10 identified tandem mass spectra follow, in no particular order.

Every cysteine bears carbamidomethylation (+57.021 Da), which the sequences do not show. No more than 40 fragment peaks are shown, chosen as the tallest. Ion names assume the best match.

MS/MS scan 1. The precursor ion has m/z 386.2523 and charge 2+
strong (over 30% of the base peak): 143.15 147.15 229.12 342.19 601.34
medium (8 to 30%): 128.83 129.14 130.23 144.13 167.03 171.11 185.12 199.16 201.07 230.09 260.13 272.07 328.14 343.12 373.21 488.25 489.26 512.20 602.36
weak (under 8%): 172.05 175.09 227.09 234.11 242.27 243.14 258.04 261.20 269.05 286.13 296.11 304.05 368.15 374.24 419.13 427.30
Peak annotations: [(147.15, "y1 +K"), (260.13, "y2 +I"), (373.21, "y3 +L"), (488.25, "y4 +D"), (601.34, "y5 +I"), (171.11, "b2 +AV"), (512.20, "b5 +IDL"), (129.14, "y1-H2O"), (243.14, "y2-NH3"), (143.15, "a2"), (602.36, "y5 M+1")]
Ranking:
1. AVIDLIK | 0.98
Precursor error: -0.2 ppm | Explained intensity: 46% | Bonds covered: 5 of 6 | Source protein: ROK domain containing protein (Tery_2875, Q110M6) | Protein's organism: Trichodesmium erythraeum | Order not fixed by the main ion series: A1-V2

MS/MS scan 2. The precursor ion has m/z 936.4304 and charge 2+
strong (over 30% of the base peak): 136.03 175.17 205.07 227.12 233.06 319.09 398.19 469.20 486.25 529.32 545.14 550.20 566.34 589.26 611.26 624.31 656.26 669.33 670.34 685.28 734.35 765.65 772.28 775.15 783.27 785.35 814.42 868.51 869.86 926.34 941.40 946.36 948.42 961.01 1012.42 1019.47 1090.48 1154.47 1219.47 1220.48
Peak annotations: [(175.17, "y1 +R"), (550.20, "y4 +LM(ox)D"), (734.35, "y6 +AI"), (1012.42, "y8 +YD"), (1154.47, "y10 +AA"), (233.06, "b2 +TM"), (589.26, "b5 +ENI"), (772.28, "b7-NH3"), (205.07, "a2"), (136.03, "Imm-Y")]
Ranking:
1. TMENIEAAYDAILM(ox)DR | 0.90
Precursor error: +1.1 ppm | Explained intensity: 24% | Bonds covered: 7 of 15 | Source protein: Uncharacterized protein (Tery_3354, Q10Z68) | Protein's organism: Trichodesmium erythraeum | Order not fixed by the main ion series: T1-M2, E3-I5, Y9-D10, A11-I12, L13-D15

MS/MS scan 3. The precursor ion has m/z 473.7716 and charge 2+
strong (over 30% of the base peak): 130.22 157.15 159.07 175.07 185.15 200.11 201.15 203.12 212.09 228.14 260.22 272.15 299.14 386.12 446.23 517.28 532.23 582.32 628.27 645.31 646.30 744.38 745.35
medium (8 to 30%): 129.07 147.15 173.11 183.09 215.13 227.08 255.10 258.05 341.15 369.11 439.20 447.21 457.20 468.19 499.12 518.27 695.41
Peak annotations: [(147.15, "y1 +K"), (260.22, "y2 +I"), (446.23, "y3 +W"), (517.28, "y4 +A"), (645.31, "y5 +Q"), (744.38, "y6 +V"), (203.12, "b2 +TT"), (129.07, "y1-H2O"), (185.15, "b2-H2O"), (175.07, "a2"), (159.07, "Imm-W"), (745.35, "y6 M+1")]
Ranking:
1. TTVQAWIK | 0.99
Precursor error: +0.3 ppm | Explained intensity: 35% | Bonds covered: 6 of 7 | Source protein: Nephrocystin 3-like N-terminal domain-containing protein (Tery_3205, Q10ZJ9) | Protein's organism: Trichodesmium erythraeum | Order not fixed by the main ion series: none

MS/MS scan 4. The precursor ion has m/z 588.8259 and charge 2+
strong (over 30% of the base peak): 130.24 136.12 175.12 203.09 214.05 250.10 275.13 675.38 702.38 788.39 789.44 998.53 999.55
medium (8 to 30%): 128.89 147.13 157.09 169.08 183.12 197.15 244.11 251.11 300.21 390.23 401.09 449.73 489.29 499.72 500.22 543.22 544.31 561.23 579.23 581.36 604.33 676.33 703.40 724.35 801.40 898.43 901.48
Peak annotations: [(147.13, "y1 +K"), (544.31, "y5"), (702.38, "y7 +GT"), (801.40, "y8 +V"), (401.09, "y8++"), (898.43, "y9 +P"), (449.73, "y9++"), (128.89, "y1-H2O"), (703.40, "y7 M+1")]
Ranking:
1. FMPVGTLANVK | 0.99
Precursor error: -0.0 ppm | Explained intensity: 18% | Bonds covered: 5 of 10 | Source protein: Queuine tRNA-ribosyltransferase (tgt, Q112A6) | Protein's organism: Trichodesmium erythraeum | Order not fixed by the main ion series: F1-M2, G5-T6, L7-V10

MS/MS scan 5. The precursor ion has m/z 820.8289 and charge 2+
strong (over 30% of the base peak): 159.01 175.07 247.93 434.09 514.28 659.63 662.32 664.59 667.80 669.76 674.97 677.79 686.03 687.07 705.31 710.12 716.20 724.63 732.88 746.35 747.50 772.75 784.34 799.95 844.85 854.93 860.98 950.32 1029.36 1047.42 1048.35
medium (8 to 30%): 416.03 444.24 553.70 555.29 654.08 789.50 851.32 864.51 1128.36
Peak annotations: [(950.32, "y9"), (1047.42, "y10 +P"), (247.93, "b2 +SC"), (434.09, "b3 +W"), (416.03, "b3-H2O"), (159.01, "Imm-W"), (1048.35, "y10 M+1")]
Ranking:
1. SCWCPPGISDSCSK | 0.90
Precursor error: +0.2 ppm | Explained intensity: 20% | Bonds covered: 4 of 13 | Source protein: DegT/DnrJ/EryC1/StrS aminotransferase (Tery_2261, Q112T5) | Protein's organism: Trichodesmium erythraeum | Order not fixed by the main ion series: S1-C2, P6-K14

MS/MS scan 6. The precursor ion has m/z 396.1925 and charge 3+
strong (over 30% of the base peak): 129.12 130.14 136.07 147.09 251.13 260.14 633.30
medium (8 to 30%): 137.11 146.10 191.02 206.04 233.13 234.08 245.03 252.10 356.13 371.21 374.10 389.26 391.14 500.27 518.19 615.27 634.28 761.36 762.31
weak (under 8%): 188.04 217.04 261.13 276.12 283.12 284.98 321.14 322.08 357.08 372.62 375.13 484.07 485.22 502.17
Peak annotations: [(147.09, "y1 +K"), (260.14, "y2 +L"), (389.26, "y3 +E"), (518.19, "y4 +E"), (633.30, "y5 +D"), (761.36, "y6 +K"), (129.12, "y1-H2O"), (371.21, "y3-H2O"), (500.27, "y4-H2O"), (615.27, "y5-H2O"), (251.13, "a2"), (391.14, "b6-NH3++ or b6-H2O++"), (136.07, "Imm-Y"), (634.28, "y5 M+1")]
Ranking:
1. DYFKDEELK | 0.99
Precursor error: +0.3 ppm | Explained intensity: 60% | Bonds covered: 6 of 8 | Source protein: Flavin reductase-like, FMN-binding (Tery_0770, Q117X8) | Protein's organism: Trichodesmium erythraeum | Order not fixed by the main ion series: D1-F3

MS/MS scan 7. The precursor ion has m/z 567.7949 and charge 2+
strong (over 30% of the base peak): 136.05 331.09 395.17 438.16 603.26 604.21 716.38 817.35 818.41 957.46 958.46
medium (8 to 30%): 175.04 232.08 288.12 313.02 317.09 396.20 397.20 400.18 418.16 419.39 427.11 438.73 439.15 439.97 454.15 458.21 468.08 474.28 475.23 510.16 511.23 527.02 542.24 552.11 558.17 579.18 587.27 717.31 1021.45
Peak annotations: [(175.04, "y1 +R"), (232.08, "y2 +G"), (474.28, "y4 +LE"), (603.26, "y5 +E"), (716.38, "y6 +I"), (817.35, "y7 +T"), (1021.45, "y9 +GM(ox)"), (511.23, "y9++"), (400.18, "y7-H2O++"), (604.21, "y5 M+1"), (818.41, "y7 M+1")]
Ranking:
1. IGM(ox)TIELEGR | 0.99
Precursor error: +0.2 ppm | Explained intensity: 35% | Bonds covered: 7 of 9 | Source protein: Pyruvate/2-oxoglutarate dehydrogenase complex,dihydrolipoamide dehydrogenase (E3) component (Tery_2251, Q112U4) | Protein's organism: Trichodesmium erythraeum | Order not fixed by the main ion series: G2-M3, L7-E8

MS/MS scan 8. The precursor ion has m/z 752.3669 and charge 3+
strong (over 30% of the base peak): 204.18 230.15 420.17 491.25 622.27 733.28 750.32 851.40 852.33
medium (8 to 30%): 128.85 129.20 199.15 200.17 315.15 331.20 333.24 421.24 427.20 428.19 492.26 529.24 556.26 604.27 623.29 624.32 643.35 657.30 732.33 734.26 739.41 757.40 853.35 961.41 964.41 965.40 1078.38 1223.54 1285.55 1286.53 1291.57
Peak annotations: [(204.18, "y2 +GK"), (333.24, "y3 +E"), (420.17, "y4 +S"), (491.25, "y5 +A"), (622.27, "y6 +M"), (750.32, "y7 +Q"), (851.40, "y8 +T"), (964.41, "y9 +L"), (1078.38, "y10 +N"), (230.15, "b2 +TK"), (331.20, "b3 +T"), (529.24, "b5 +PT"), (757.40, "b7 +LD"), (1291.57, "b12"), (315.15, "y3-H2O"), (604.27, "y6-H2O"), (732.33, "y7-H2O"), (733.28, "y7-NH3"), (739.41, "b7-H2O"), (421.24, "y4 M+1"), (492.26, "y5 M+1"), (623.29, "y6 M+1"), (734.26, "y7-NH3 M+1"), (852.33, "y8 M+1"), (965.40, "y9 M+1")]
Ranking:
1. TKTPTLDEFGSNLTQMASEGK | 0.99
Precursor error: +0.1 ppm | Explained intensity: 75% | Bonds covered: 13 of 20 | Source protein: ATPase AAA-2 (Tery_2437, Q112C2) | Protein's organism: Trichodesmium erythraeum | Order not fixed by the main ion series: T1-K2, P4-T5, L6-D7, E8-S11, G20-K21

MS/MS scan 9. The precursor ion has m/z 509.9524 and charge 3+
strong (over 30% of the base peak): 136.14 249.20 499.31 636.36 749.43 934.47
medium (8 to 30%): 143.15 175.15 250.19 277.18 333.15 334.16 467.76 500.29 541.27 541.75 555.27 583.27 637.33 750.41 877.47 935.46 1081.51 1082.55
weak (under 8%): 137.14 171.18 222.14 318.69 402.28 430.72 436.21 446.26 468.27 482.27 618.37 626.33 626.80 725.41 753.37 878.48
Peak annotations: [(175.15, "y1 +R"), (402.28, "y3 +QV"), (499.31, "y4 +P"), (636.36, "y5 +H"), (318.69, "y5++"), (749.43, "y6 +L"), (877.47, "y7 +Q"), (934.47, "y8 +G"), (467.76, "y8++"), (1081.51, "y9 +F"), (541.27, "y9++"), (626.33, "y11++ +GI"), (277.18, "b2 +YL"), (334.16, "b3 +G"), (482.27, "y4-NH3"), (618.37, "y5-H2O"), (249.20, "a2"), (555.27, "b10-NH3++ or b10-H2O++"), (136.14, "Imm-Y"), (500.29, "y4 M+1"), (637.33, "y5 M+1"), (750.41, "y6 M+1"), (878.48, "y7 M+1"), (935.46, "y8 M+1"), (1082.55, "y9 M+1")]
Ranking:
1. YLGIFGQLHPQVR | 0.99
Precursor error: -0.3 ppm | Explained intensity: 83% | Bonds covered: 10 of 12 | Source protein: Phenylalanine--tRNA ligase beta subunit (pheT, Q113M0) | Protein's organism: Trichodesmium erythraeum | Order not fixed by the main ion series: Y1-L2, Q11-V12

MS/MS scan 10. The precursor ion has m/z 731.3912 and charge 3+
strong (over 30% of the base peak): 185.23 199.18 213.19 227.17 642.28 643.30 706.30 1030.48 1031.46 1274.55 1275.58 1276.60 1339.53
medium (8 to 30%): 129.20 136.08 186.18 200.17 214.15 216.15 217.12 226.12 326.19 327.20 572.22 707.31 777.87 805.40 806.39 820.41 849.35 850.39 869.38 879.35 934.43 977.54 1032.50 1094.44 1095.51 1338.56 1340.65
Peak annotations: [(706.30, "y5"), (869.38, "y6 +Y"), (1094.44, "y8 +PQ"), (1338.56, "y10 +PF"), (777.87, "y12++ +SK"), (934.43, "y15++ +IAE"), (213.19, "b2 +VI"), (326.19, "b3 +I"), (185.23, "a2"), (136.08, "Imm-Y"), (707.31, "y5 M+1")]
Ranking:
1. VIIIAESKPFPQYPWTM(ox)R | 0.90
Precursor error: +0.8 ppm | Explained intensity: 29% | Bonds covered: 7 of 17 | Source protein: Phosphonate ABC transporter, periplasmic phosphonate-binding protein (Tery_0366, Q119I9) | Protein's organism: Trichodesmium erythraeum | Order not fixed by the main ion series: V1-I2, I4-E6, S7-K8, P9-F10, P11-Q12, P14-R18

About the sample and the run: Organism: Trichodesmium erythraeum IMS101. Trichodesmium erythraeum IMS101 was grown under replete, iron-limited, phosphorus-limited and Fe/P co-limited conditions. Cell lines had been selected under 380 or 750 ppm CO2 for about 7 years. The study compares label-free proteomes across nutrient and CO2 treatments with three biological replicates each. Sample conditions: strain: IMS101. Digestion of the proteins employed trypsin. The experiment used Orbitrap Fusion as its mass spectrometer. Fragment masses are of low resolution, good to about 0.5 m/z.